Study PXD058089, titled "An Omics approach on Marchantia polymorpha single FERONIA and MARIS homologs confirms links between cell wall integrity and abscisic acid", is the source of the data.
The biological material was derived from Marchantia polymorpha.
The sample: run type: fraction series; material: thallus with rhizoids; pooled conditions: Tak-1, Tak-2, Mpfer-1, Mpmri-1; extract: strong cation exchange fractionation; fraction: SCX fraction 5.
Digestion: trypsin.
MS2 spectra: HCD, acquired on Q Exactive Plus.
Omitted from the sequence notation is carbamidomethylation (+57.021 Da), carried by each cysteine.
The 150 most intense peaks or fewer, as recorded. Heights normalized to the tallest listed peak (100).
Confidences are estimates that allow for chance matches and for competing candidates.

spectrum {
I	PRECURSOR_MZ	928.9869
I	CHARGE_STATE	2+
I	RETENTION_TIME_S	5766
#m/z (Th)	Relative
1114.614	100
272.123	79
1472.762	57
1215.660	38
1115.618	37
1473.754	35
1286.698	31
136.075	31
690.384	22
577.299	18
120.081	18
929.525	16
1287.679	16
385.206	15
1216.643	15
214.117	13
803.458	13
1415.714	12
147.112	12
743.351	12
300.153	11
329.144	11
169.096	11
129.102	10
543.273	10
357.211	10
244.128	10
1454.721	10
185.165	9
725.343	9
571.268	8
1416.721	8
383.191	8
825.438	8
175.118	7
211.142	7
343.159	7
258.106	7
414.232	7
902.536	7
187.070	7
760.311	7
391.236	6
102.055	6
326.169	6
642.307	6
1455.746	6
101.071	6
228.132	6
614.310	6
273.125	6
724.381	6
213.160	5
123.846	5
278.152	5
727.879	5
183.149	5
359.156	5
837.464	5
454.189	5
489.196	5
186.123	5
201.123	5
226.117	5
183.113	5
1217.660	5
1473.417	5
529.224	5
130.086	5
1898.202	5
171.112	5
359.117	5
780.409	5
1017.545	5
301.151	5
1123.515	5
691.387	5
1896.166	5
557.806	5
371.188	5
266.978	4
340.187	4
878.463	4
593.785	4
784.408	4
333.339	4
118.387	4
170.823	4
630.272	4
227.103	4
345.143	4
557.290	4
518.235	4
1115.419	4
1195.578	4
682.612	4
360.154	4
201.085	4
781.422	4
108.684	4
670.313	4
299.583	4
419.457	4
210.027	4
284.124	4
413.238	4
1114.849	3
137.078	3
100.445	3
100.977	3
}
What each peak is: 102.06 is Imm-E, 129.10 is y1-H2O, 130.09 is y1-NH3, 147.11 is y1, 171.11 is IG internal, 185.17 is VI-CO internal, 187.07 is GE internal, 201.09 is EA internal, 213.16 is VI internal, 244.13 is a3, 258.11 is GEA internal, 272.12 is b3, 273.13 is b3 13C, 278.15 is y2, 300.15 is IGE internal, 357.21 is a4, 359.16 is GEAT internal, 385.21 is b4, 391.24 is y3, 413.24 is ILGE internal, 543.27 is a6, 557.81 is y10 2+, 571.27 is b6, 577.30 is y5, 614.31 is a7, 642.31 is b7, 690.38 is y6, 691.39 is y6 13C, 725.34 is b8-H2O, 727.88 is y14-H2O 2+, 743.35 is b8, 803.46 is y7, 902.54 is y8, 1114.61 is y10, 1115.62 is y10 13C, 1215.66 is y11, 1286.70 is y12, 1455.75 is y14-NH3, 1472.76 is y14, 1473.75 is y14 13C
Putative peptide: GDVIGEATPDVILGEIMK [high, 99%]
Modified residues: none | Monoisotopic mass: 1855.9601 Da | Precursor mass error: -0.5 ppm | Intensity explained: 59% | Backbone bonds with an ion: 12 of 17 | Order taken from the database: G1-V3, G5-E6, P9-D10, G14-E15